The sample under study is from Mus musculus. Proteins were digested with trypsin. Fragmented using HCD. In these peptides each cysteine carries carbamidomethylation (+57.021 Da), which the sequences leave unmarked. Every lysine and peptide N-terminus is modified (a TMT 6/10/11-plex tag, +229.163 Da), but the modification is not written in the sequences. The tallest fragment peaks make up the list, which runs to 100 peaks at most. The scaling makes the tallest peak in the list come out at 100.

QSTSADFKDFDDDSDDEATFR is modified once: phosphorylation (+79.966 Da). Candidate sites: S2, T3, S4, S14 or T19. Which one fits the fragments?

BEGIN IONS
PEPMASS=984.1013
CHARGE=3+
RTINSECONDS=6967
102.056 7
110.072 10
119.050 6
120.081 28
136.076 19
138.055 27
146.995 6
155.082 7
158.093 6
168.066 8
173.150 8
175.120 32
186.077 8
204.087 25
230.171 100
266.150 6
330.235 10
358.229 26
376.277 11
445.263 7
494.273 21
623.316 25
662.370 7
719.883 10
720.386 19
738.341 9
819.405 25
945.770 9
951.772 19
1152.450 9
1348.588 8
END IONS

Placement on S14 fits y4 at 494.273, y5 at 623.316 and y6 at 738.341; placement on T19 does not. For b8++ at 662.370, b9++ at 719.883 and b6 at 819.405, S14 gives a match and placement on S4 gives none. b8++ at 662.370, b9++ at 719.883 and b6 at 819.405 will fit S14 but will not fit T3. QSTSADFKDFDDDS[+79.9663]DDEATFR, with S14 as the site.

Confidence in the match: 99%
Assigned peaks:
  175.120 y1
  494.273 y4
  623.316 y5
  738.341 y6
  358.229 b1
  445.263 b2
  819.405 b6
  662.370 b8++
  719.883 b9++
  158.093 y1-NH3
  1152.450 y10-H3PO4
  330.235 a1
  102.056 imm. E
  120.081 imm. F
  230.171 tag ion